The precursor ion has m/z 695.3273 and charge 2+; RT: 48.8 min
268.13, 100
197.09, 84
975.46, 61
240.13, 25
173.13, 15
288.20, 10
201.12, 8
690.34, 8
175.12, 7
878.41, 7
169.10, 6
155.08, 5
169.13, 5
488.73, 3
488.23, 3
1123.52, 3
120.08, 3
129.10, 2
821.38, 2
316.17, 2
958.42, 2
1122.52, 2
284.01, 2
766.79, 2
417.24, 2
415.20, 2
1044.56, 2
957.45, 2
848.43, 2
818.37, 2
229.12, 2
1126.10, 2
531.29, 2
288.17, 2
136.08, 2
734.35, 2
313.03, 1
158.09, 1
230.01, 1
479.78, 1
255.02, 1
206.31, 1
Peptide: [Acetyl]-GPAFPGMGSEELR
Confidence in the match: 99%
Molecular formula: C60H92N16O20S
Mass error: +0.4 ppm
Explained intensity: 86%
Cleavages seen: 9 of 12
Taxon: Homo sapiens
Neutral mass: 1388.640 Da
Order taken from the database: G1-P2, G8-E10
Fragment annotation: 268.13 [b3] | 197.09 [b2] | 975.46 [y9] | 240.13 [a3] | 288.20 [y2] | 690.34 [y6] | 175.12 [y1] | 878.41 [y8] | 169.10 [a2] | 155.08 [internal PG] | 488.73 [y9++ isotope] | 488.23 [y9++] | 1123.52 [y10 isotope] | 120.08 [imm(F)] | 821.38 [y7] | 316.17 [internal PAF] | 958.42 [y9-NH3] | 1122.52 [y10] | 417.24 [y3] | 415.20 [b4] | 957.45 [y9-H2O] | 158.09 [y1-NH3]

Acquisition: This one is from Homo sapiens. Digested with trypsin. The peptide ions were fragmented by HCD.